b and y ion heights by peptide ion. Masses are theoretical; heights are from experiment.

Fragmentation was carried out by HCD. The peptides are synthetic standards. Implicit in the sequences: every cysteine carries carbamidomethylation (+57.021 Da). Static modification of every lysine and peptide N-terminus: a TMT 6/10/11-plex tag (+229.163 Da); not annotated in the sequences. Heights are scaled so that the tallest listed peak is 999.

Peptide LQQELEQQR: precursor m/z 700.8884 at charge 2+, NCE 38
(728.414,999) = b4
(175.119,989) = y1
(343.254,939) = b1
(471.313,649) = b2
(431.236,639) = y3
(673.363,450) = y5
(599.371,440) = b3
(841.498,420) = b5
(970.541,370) = b6
(1058.522,300) = y8
(930.464,190) = y7
(303.178,180) = y2
(802.405,160) = y6
(560.279,150) = y4
(1098.599,130) = b7

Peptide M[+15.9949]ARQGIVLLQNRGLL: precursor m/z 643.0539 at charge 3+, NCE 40
(813.494,999) = y7
(775.978,957) = y14 2+
(700.410,765) = y6
(926.578,744) = y8
(1025.647,531) = y9
(572.352,361) = y5
(557.834,234) = b8 2+
(132.102,213) = y1
(501.292,170) = b7 2+
(1195.752,170) = y11
(1323.811,170) = y12
(458.309,149) = y4
(245.186,128) = y2
(740.460,128) = y13 2+
(302.676,106) = b3 2+
(614.376,106) = b9 2+
(451.758,85) = b6 2+
(395.216,64) = b5 2+
(678.405,64) = b10 2+
(1138.731,64) = y10
(302.207,42) = y3
(377.206,42) = b1
(448.243,42) = b2

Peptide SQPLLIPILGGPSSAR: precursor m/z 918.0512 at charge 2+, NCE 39
(445.261,999) = b2
(317.202,689) = b1
(954.537,649) = y10
(768.482,529) = b5
(655.398,390) = b4
(881.566,300) = b6
(1390.842,290) = y14
(175.119,200) = y1
(1067.621,160) = y11
(631.316,110) = y7
(542.314,80) = b3
(1180.705,80) = y12
(744.400,60) = y8
(246.156,50) = y2
(517.273,50) = y5
(574.294,50) = y6
(1293.789,40) = y13
(333.188,30) = y3
(857.484,30) = y9
(1091.703,20) = b8
(1518.900,20) = y15
(1204.787,10) = b9

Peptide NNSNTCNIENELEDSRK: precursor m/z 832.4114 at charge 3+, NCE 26
(310.208,999) = y3 2+
(376.276,420) = y1
(1034.452,348) = b7
(619.409,275) = y3
(610.328,246) = y8 2+
(488.785,232) = y6 2+
(659.331,232) = b4
(760.379,217) = b5
(344.213,188) = b1
(367.722,159) = y4 2+
(458.256,159) = b2
(920.409,145) = b6
(1219.648,145) = y8
(1348.691,145) = y9
(1147.536,130) = b8
(545.288,116) = b3
(1276.579,116) = b9
(976.562,101) = y6
(1076.510,101) = y16 2+
(674.849,87) = y9 2+
(1019.489,87) = y15 2+
(734.436,72) = y4
(918.952,72) = y13 2+
(1876.818,72) = b14
(553.306,58) = y7 2+
(731.391,58) = y10 2+
(788.412,58) = y11 2+
(863.478,58) = y5
(868.428,58) = y12 2+
(975.973,58) = y14 2+
(1105.605,58) = y7
(1519.664,58) = b11
(1060.479,43) = b16 2+
(266.692,29) = y2 2+
(432.243,29) = y5 2+
(1390.622,29) = b10
(1461.775,29) = y10
(1575.818,29) = y11
(1761.791,29) = b13

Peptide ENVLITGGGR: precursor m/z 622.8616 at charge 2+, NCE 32
(685.408,999) = b4
(798.492,769) = b5
(886.510,699) = y9
(572.324,589) = b3
(359.213,460) = b1
(673.399,450) = y7
(175.119,340) = y1
(473.256,300) = b2
(899.540,290) = b6
(560.315,260) = y6
(447.231,250) = y5
(1070.604,210) = b9
(772.468,170) = y8
(346.183,140) = y4
(956.561,140) = b7
(1013.583,130) = b8
(289.162,40) = y3

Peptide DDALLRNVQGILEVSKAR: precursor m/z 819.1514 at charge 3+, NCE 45
(460.224,999) = b2
(644.345,889) = b4
(531.261,759) = b3
(175.119,689) = y1
(345.197,490) = b1
(757.429,260) = b5
(656.365,170) = b10 2+
(457.269,150) = b6 2+
(789.514,130) = y5
(1031.641,110) = y7
(246.156,100) = y2
(690.446,100) = y4
(712.907,100) = b11 2+
(1201.747,100) = y9
(833.970,90) = b13 2+
(918.557,80) = y6
(514.290,70) = b7 2+
(627.854,70) = b9 2+
(769.449,70) = b12 2+
(563.825,60) = b8 2+
(1329.805,60) = y10
(395.261,50) = y5 2+
(1542.917,50) = y12
(603.414,40) = y3
(1428.874,40) = y11
(883.504,30) = b14 2+

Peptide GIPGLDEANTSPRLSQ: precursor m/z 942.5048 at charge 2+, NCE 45
(287.192,999) = b1
(400.276,250) = b2
(600.346,70) = y5
(782.461,60) = b6
(554.350,50) = b4
(1102.549,40) = y10
(147.076,30) = y1
(234.108,30) = y2
(687.378,30) = y6
(973.506,30) = y9
(667.434,20) = b5
(911.504,20) = b7
(788.426,10) = y7
(982.541,10) = b8
(1484.734,10) = y14